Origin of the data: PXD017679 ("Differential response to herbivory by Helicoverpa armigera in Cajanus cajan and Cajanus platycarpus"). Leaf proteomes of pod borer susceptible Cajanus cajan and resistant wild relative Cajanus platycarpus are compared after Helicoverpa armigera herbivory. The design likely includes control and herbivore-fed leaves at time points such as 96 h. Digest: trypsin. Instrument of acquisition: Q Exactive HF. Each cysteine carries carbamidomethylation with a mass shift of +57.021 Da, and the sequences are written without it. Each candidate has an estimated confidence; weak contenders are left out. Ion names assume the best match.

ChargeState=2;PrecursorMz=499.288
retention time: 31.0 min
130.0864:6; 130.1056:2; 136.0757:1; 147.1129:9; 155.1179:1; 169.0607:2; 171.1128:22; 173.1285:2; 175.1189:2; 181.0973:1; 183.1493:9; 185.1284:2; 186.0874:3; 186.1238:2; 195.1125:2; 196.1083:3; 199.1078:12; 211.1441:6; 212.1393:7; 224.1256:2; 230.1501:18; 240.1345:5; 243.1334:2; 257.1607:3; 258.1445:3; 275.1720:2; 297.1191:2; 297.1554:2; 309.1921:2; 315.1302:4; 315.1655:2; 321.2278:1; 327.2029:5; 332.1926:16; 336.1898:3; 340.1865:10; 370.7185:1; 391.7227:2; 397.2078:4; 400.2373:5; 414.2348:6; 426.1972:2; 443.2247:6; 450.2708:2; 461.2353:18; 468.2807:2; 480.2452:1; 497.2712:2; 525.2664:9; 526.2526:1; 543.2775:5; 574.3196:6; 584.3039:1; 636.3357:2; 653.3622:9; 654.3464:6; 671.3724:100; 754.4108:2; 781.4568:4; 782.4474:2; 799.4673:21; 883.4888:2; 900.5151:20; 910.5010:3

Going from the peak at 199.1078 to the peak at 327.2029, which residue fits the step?
A difference of 128.0951 is observed; it matches lysine (K), residue mass 128.0950.

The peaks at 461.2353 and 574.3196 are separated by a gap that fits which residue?
Gap 113.0843: leucine or isoleucine (L/I), residue mass 113.0841.

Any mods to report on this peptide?
No, there is none to report.

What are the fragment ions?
{"y1": 147.1129, "y2": 275.1720, "y3": 332.1926, "y4": 461.2353, "y5": 574.3196, "y6": 671.3724, "y6^2": 336.1898, "y7": 799.4673, "y7^2": 400.2373, "y8": 900.5151, "b2": 199.1078, "b3": 327.2029, "y1-NH3": 130.0864, "y2-H2O": 257.1607, "y2-NH3": 258.1445, "y3-NH3": 315.1655, "y4-H2O": 443.2247, "y6-H2O": 653.3622, "y6-NH3": 654.3464, "y7-H2O": 781.4568, "y7-NH3": 782.4474, "y7-NH3^2": 391.7227, "y8-NH3": 883.4888, "b2-H2O": 181.0973, "b3-H2O": 309.1921, "a2": 171.1128, "internal-PI-CO": 183.1493, "internal-GQ": 186.0874, "internal-PI": 211.1441, "internal-TK-H2O": 212.1393, "internal-TK": 230.1501, "internal-IE": 243.1334, "internal-EGQ-H2O": 297.1191, "internal-EGQ": 315.1302, "internal-PIE": 340.1865, "internal-PIEG": 397.2078, "internal-KPIE": 468.2807, "internal-PIEGQ": 525.2664}

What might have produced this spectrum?
PTKPIEGQK [99%]

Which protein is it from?
phosphoglucomutase (alpha-D-glucose-1,6-bisphosphate-dependent) (KK1_007636, A0A151U6T2), residues 78 to 86.

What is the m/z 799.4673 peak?
The signal at m/z 799.4673 is annotated y7: the last 7 residues (KPIEGQK), charge 1+.

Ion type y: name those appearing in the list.
y1, y2, y3, y4, y5, y6, y7 and y8.

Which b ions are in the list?
b2 and b3.